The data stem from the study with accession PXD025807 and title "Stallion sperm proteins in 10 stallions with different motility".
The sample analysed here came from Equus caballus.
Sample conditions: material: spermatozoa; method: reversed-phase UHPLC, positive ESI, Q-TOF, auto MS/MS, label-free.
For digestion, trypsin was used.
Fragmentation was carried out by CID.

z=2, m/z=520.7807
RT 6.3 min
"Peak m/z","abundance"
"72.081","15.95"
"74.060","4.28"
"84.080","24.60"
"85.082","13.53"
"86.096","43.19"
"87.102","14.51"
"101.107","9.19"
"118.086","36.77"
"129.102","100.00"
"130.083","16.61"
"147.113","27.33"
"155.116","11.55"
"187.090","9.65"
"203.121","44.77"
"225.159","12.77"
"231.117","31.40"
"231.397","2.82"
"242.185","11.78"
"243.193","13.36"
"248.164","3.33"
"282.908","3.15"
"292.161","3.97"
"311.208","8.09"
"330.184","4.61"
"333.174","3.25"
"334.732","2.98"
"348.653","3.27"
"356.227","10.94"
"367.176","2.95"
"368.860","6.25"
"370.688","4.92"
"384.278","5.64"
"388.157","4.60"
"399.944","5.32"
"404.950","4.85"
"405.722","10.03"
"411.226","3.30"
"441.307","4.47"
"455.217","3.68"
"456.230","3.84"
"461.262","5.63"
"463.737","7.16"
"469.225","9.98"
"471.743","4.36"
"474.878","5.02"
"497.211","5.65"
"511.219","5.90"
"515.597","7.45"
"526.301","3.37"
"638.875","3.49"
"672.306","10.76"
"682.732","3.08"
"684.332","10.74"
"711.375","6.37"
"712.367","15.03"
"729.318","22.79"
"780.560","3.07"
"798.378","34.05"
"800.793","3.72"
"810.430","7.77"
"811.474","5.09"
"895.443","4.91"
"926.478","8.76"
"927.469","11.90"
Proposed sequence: VMVSYKGEK - tentative; alternatively IKNLC[+57.0215]YTK picked at isotope +1 - speculative
Another sequence also explains some of the peaks.
Observed mass: 1039.547 Da
Fragment annotation (best match): {"72.08": "imm. V", "84.08": "imm. K-NH3", "101.11": "imm. K", "129.10": "y1-H2O", "147.11": "y1", "203.12": "a2", "231.12": "b2", "330.18": "b3", "333.17": "y3", "405.72": "y7^2", "711.38": "y6", "810.43": "y7"}